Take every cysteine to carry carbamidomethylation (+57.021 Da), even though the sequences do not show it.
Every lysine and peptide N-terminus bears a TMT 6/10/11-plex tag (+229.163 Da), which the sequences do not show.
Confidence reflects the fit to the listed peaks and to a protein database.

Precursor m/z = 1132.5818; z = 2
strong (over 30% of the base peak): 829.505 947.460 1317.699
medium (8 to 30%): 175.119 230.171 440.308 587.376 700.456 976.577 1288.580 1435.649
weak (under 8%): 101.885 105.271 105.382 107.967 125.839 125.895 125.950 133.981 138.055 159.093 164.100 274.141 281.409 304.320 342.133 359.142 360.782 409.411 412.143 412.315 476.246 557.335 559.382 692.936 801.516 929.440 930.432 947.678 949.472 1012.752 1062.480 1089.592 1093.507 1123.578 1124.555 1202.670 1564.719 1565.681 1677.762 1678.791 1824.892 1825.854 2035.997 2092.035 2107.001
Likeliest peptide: PLFLEFPEDPSTWSVDR 99%
Modified residues: only the fixed ones; Chemical formula: C103[13C]4H155N22[15N]O31; Theoretical neutral mass: 2263.1364 Da; Backbone bonds with an ion: 9 of 16; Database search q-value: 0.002; Observed mass: 2263.149 Da
Ion assignments: [(947.460, "y8"), (1317.699, "b9"), (829.505, "b5"), (175.119, "y1"), (976.577, "b6"), (587.376, "b3"), (230.171, "intact tag"), (440.308, "b2"), (700.456, "b4"), (1288.580, "y11"), (1435.649, "y12"), (559.382, "a3"), (412.315, "a2"), (1677.762, "y14"), (1123.578, "precursor-H2O++"), (929.440, "y8-H2O"), (476.246, "y4"), (1062.480, "y9"), (930.432, "y8-NH3"), (1202.670, "b8"), (159.093, "W immonium")]

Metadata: Species sampled: Rattus norvegicus. Sample conditions: material: adenohypophysis; multiplexed conditions: negative control and GnRH (gonadorelin) treated. For digestion, trypsin was used. Instrument used: Q Exactive HF. Fragmentation used: HCD.